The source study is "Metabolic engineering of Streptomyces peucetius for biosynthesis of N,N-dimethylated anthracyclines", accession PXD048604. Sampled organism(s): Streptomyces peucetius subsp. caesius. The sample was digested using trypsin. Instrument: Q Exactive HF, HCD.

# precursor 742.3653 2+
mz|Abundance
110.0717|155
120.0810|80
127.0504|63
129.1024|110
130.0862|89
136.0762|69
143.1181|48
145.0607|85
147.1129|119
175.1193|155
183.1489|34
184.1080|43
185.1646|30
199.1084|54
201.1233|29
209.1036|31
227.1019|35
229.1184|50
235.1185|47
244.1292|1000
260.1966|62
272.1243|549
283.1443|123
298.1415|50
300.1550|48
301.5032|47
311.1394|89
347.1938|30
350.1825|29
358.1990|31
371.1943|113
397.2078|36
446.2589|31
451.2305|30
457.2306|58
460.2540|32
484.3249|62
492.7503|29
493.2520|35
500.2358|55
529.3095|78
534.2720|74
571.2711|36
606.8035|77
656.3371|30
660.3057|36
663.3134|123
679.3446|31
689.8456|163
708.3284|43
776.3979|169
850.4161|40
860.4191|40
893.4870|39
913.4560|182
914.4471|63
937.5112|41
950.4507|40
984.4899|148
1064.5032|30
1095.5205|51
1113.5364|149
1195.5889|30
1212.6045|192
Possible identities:
1. (cam)-DVVEAHLENC(cam)LK (leaning)
2. D(cam)VVEAHLENC(cam)LK (doubtful)
The site of the modification is ambiguous.
Measured neutral mass: 1482.716 Da
Fragment assignments for the first candidate:
110.07,imm(H)
129.10,y1-H2O+
130.09,y1-NH3+
145.06,a1+
147.11,y1+
201.12,int VE-CO
209.10,int AH
229.12,int VE
244.13,a2+
260.20,y2+
272.12,b2+
300.16,int VEA
371.19,b3+
451.23,int EAHL
457.23,y7++
492.75,y8++
493.25,y8++ 13C
500.24,b4+
534.27,y4+
571.27,b5+
606.80,y10++
656.34,y11++
660.31,b11-H2O++
663.31,y5+
708.33,b6+
776.40,y6+
913.46,y7+
950.45,b8+
984.49,y8+
1064.50,b9+
1095.52,y9-H2O+
1113.54,y9+
1195.59,y10-NH3+
1212.60,y10+